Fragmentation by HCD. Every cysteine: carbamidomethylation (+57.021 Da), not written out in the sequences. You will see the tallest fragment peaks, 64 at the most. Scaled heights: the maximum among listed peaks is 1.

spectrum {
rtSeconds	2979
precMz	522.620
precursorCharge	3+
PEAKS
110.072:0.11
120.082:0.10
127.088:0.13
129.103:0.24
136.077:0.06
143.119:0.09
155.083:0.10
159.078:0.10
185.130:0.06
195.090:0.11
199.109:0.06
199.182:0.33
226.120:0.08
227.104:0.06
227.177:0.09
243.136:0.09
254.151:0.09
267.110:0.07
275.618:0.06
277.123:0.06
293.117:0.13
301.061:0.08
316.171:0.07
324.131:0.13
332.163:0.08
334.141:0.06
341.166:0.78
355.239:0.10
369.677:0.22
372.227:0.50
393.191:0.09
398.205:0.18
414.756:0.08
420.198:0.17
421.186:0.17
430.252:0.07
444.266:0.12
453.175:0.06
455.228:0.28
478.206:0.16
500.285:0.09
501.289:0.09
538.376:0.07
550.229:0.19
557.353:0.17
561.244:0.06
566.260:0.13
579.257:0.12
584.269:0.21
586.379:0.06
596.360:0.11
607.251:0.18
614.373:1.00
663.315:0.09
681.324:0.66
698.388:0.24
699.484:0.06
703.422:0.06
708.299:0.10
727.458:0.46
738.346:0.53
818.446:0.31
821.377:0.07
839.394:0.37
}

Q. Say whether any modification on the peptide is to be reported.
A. Modifications to report: none.

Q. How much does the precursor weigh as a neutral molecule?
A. Neutral mass = 3 × (m/z − 1.00728) = 1564.838 Da.

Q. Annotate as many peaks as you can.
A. 398.21 -> y3 +HEL, 455.23 -> y4 +G, 584.27 -> y5 +E, 681.32 -> y6 +P, 341.17 -> y6^2, 738.35 -> y7 +G, 369.68 -> y7^2, 839.39 -> y8 +T, 420.20 -> y8^2, 444.27 -> b4, 557.35 -> b5 +L, 614.37 -> b6 +G, 727.46 -> b7 +I, 414.76 -> b8^2 +T, 243.14 -> y2-H2O, 566.26 -> y5-H2O, 663.32 -> y6-H2O, 332.16 -> y6-H2O^2, 821.38 -> y8-H2O, 596.36 -> b6-H2O, 586.38 -> a6, 127.09 -> int. GP-CO, 155.08 -> int. GP, 159.08 -> int. TG, 185.13 -> int. LA, 195.09 -> int. GH, 199.11 -> int. PE-CO, 227.10 -> int. PE, 267.11 -> int. HE, 316.17 -> int. MLA, 324.13 -> int. EGH, 355.24 -> int. LALG, 421.19 -> int. PEGH, 453.18 -> int. EGHE, 550.23 -> int. PEGHE, 110.07 -> imm(H)

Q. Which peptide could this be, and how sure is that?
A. KMLALGITGPEGHEL 0.99

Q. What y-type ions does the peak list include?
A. y3, y4, y5, y6, y7 and y8.

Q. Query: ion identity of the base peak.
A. The peak at m/z 614.373 comes from b6, that is, the first 6 residues (KMLALG), charge 1+.

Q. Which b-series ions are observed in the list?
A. b4, b5, b6, b7 and b8.

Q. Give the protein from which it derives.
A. Dihydropyrimidinase (DPYS, Q14117), residues 205 to 219.